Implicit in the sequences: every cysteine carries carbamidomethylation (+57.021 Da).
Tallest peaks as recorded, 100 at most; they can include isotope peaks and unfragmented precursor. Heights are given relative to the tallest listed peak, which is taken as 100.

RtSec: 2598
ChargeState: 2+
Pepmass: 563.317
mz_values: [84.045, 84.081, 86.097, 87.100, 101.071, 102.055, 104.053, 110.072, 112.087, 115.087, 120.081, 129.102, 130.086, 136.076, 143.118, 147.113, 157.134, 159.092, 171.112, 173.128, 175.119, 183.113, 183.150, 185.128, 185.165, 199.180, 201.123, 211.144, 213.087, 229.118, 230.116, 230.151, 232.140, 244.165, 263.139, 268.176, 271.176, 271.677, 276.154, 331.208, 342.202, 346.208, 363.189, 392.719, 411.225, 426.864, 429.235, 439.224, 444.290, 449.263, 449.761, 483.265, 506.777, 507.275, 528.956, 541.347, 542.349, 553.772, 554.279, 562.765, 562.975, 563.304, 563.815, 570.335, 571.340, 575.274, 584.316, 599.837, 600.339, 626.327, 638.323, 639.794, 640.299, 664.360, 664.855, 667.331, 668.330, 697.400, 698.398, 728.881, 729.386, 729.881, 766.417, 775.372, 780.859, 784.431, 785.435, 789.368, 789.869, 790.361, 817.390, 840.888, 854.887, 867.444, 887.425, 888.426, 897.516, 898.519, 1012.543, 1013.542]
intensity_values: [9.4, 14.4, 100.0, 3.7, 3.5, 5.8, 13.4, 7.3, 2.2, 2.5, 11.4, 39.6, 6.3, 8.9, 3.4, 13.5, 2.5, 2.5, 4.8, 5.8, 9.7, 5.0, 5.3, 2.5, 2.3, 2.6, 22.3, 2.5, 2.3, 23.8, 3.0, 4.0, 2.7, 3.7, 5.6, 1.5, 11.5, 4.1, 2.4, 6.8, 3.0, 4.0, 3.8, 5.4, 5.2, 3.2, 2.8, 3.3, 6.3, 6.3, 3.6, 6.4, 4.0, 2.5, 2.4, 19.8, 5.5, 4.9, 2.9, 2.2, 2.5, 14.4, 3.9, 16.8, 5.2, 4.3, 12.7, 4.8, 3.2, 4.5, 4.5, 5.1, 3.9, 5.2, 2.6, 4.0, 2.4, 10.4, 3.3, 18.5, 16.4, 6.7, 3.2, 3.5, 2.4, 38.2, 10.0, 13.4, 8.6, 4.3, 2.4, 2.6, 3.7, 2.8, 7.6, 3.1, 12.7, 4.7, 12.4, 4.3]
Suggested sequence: IDISLTHAGAK
How sure: 0.99
Modified residues: none | Molecular formula: C49H84N14O16 | Explained intensity: 50% | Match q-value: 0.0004 | Neutral mass: 1124.619 Da
Fragment assignments:
  84.081 imm(K-NH3)
  86.097 imm(L/I)
  87.100 imm(L/I)+i
  110.072 imm(H)
  129.102 y1-H2O
  130.086 y1-NH3
  147.113 y1
  201.123 a2
  229.118 b2
  342.202 b3
  346.208 y4
  392.719 y8²⁺
  411.225 b4-H2O
  429.235 b4
  449.263 y9²⁺
  449.761 y9²⁺+i
  483.265 y5
  506.777 y10²⁺
  507.275 y10²⁺+i
  584.316 y6
  697.400 y7
  698.398 y7+i
  766.417 y8-H2O
  784.431 y8
  785.435 y8+i
  897.516 y9
  898.519 y9+i
  1012.543 y10
  1013.542 y10+i

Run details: The specimen is from Methylocystis hydrogenophila. The sample: strain: SC2; material: cells. Proteins were cut into peptides with trypsin. Data acquired on Q Exactive.